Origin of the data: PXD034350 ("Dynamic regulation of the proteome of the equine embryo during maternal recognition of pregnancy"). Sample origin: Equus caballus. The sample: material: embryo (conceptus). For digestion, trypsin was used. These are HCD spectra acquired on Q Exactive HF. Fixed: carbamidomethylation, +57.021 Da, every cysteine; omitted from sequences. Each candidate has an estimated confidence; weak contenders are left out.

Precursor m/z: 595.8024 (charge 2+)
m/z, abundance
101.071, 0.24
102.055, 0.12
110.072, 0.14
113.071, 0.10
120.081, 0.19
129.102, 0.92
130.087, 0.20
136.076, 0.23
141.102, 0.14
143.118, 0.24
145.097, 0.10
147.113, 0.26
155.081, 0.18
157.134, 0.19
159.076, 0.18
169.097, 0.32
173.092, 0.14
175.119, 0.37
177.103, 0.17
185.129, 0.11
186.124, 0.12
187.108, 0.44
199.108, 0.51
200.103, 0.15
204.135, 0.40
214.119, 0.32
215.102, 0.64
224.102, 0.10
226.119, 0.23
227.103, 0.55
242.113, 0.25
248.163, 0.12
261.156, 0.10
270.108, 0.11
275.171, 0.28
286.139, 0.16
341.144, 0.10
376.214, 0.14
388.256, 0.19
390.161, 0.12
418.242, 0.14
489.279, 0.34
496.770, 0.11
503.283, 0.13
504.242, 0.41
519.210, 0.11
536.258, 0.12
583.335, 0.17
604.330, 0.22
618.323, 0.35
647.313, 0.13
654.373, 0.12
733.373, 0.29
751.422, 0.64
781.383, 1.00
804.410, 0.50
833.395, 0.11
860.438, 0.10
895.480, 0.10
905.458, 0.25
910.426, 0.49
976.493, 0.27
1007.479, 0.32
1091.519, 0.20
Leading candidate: no peptide assigned
Neutral mass: 1189.590 Da